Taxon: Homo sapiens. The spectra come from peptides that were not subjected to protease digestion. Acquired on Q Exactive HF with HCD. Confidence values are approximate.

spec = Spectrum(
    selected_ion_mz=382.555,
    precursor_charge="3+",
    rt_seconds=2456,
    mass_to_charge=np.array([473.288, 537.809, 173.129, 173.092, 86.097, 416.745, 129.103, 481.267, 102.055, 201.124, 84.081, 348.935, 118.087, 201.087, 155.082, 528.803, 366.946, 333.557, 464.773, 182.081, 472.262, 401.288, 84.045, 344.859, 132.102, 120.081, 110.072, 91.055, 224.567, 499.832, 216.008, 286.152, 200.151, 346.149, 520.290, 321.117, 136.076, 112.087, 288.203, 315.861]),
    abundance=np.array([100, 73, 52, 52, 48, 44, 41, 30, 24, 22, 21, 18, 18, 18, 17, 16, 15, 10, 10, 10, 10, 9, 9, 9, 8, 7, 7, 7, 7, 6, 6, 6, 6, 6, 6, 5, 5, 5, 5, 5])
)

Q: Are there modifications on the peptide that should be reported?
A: No, none.

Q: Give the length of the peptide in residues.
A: 9 residues long.

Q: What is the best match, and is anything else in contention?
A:
1. AEMREKLRL | 0.99

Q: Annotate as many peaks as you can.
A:
84.045,E-H2O immonium
84.081,K-NH3 immonium
86.097,L/I immonium
102.055,E immonium
112.087,R-NH3 immonium
132.102,y1
173.092,a2
201.087,b2
286.152,internal RE
288.203,y2
315.861,y7+++
401.288,y3
464.773,y7-NH3++
473.288,y7++
528.803,y8-H2O++
537.809,y8++